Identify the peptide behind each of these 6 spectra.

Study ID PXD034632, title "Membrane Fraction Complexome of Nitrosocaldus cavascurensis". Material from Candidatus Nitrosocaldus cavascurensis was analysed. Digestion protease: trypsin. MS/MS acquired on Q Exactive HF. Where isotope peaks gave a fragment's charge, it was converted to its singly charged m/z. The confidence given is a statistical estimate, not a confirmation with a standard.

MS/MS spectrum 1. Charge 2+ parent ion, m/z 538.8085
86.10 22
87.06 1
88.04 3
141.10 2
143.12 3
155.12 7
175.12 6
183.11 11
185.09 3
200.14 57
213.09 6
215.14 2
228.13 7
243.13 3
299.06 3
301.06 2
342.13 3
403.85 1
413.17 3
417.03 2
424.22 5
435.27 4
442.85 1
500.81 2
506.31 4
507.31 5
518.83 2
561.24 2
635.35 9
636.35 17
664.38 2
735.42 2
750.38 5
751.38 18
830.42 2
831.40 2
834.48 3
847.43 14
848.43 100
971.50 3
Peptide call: IEVAGIYGVR [90%]
Peak annotations: imm. L/I at 86.10; y(1) at 175.12; a(2) at 215.14; b(2) at 243.13; y(6) at 664.38; y(7) at 735.42; y(8) at 834.48

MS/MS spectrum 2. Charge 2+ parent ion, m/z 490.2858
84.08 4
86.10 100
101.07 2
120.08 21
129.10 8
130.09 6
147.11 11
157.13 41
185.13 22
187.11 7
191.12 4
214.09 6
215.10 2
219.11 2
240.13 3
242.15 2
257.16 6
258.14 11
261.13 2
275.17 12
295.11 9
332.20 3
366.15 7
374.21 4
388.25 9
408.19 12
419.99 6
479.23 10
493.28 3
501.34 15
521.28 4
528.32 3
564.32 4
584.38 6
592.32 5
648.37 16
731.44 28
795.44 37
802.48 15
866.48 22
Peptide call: LAFM(ox)LIQK [99%]
Peak annotations: imm. K-NH3 at 84.08; imm. L/I at 86.10; imm. Q at 101.07; imm. F at 120.08; y(1)-H2O at 129.10; y(1)-NH3 at 130.09; y(1) at 147.11; a(2) at 157.13; b(2) at 185.13; int. AF-CO at 191.12; int. AF at 219.11; int. IQ at 242.15; y(2)-H2O at 257.16; y(2)-NH3 at 258.14; int. M(ox)L at 261.13; y(2) at 275.17; int. FM(ox) at 295.11; b(3) at 332.20; int. AFM(ox) at 366.15; int. M(ox)LI at 374.21; y(3) at 388.25; int. FM(ox)L at 408.19; b(4) at 479.23; y(4) at 501.34; int. FM(ox)LI at 521.28; b(5)-CH4SO at 528.32; a(5) at 564.32; y(5)-CH4SO at 584.38; b(5) at 592.32; y(5) at 648.37; y(6)-CH4SO at 731.44; y(6) at 795.44; y(7)-CH4SO at 802.48; y(7) at 866.48

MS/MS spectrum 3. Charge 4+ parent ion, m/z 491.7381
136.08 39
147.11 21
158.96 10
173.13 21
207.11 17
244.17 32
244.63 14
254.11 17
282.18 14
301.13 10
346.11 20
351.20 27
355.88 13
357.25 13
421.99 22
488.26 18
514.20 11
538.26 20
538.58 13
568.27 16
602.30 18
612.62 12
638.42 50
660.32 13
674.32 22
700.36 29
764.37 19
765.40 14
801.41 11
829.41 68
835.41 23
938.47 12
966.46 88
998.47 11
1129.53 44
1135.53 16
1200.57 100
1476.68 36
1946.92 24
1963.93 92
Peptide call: SIRDEVEHYAFEHGFK [99%]
Peak annotations: imm. Y at 136.08; y(1) at 147.11; a(2) at 173.13; y(4)^2 at 244.63; int. HY at 301.13; y(3) at 351.20; y(4) at 488.26; b(13)^3 at 538.58; y(9)^2 at 568.27; b(11)^2 at 674.32; b(6) at 700.36; y(6) at 764.37; a(7) at 801.41; b(7) at 829.41; y(7) at 835.41; a(8) at 938.47; b(8) at 966.46; y(8) at 998.47; b(9) at 1129.53; y(9) at 1135.53; b(10) at 1200.57; b(12) at 1476.68; parent at 1963.93

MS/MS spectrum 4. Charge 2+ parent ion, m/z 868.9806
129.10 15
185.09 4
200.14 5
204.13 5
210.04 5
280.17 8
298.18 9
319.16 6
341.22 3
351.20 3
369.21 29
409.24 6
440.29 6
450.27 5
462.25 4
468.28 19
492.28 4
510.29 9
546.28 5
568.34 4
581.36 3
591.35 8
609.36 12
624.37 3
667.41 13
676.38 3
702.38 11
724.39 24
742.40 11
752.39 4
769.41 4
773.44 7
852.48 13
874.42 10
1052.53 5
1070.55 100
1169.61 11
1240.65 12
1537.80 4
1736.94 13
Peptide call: AKPSLAVPVGDGVQVDGK [99%]
Peak annotations: y(1)-H2O at 129.10; int. PS at 185.09; b(2) at 200.14; y(2) at 204.13; b(3)-NH3 at 280.17; int. PSL at 298.18; y(3) at 319.16; int. PSLA at 369.21; int. PSLAV at 468.28; y(5) at 546.28; b(6) at 568.34; b(7) at 667.41; y(7) at 702.38; y(16)^2 at 769.41; y(9) at 874.42; y(11)-H2O at 1052.53; y(11) at 1070.55; y(12) at 1169.61; y(13) at 1240.65

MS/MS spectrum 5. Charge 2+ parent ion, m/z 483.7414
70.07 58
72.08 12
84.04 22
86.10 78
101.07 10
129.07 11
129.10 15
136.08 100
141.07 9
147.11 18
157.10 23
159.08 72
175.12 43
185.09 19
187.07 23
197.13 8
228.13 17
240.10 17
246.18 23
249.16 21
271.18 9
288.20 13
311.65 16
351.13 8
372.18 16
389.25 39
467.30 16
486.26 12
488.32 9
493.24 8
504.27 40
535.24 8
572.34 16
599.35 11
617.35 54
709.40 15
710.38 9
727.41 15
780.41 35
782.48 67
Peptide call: DAYIEEVK [99%]
Peak annotations: imm. V at 72.08; imm. E-H2O at 84.04; imm. L/I at 86.10; y(1)-H2O at 129.10; imm. Y at 136.08; y(1) at 147.11; a(2) at 159.08; b(2) at 187.07; y(2) at 246.18; int. IEE at 372.18; y(4)-H2O at 486.26; y(4) at 504.27; int. YIEE at 535.24; y(5) at 617.35; y(6) at 780.41

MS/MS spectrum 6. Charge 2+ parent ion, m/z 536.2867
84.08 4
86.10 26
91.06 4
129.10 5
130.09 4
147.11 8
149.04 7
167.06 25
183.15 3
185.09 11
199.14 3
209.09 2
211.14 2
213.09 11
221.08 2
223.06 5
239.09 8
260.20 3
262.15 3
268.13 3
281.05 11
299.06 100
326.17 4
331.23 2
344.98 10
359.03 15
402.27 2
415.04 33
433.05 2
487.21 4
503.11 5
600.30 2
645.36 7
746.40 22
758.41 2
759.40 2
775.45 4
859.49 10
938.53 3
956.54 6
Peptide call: DPLTNEAAIK [99%]
Peak annotations: imm. K-NH3 at 84.08; imm. L/I at 86.10; y(1)-H2O at 129.10; y(1)-NH3 at 130.09; y(1) at 147.11; a(2) at 185.09; b(2) at 213.09; y(2) at 260.20; b(3) at 326.17; y(3) at 331.23; y(4) at 402.27; y(6) at 645.36; y(7) at 746.40; y(8) at 859.49; y(9)-H2O at 938.53; y(9) at 956.54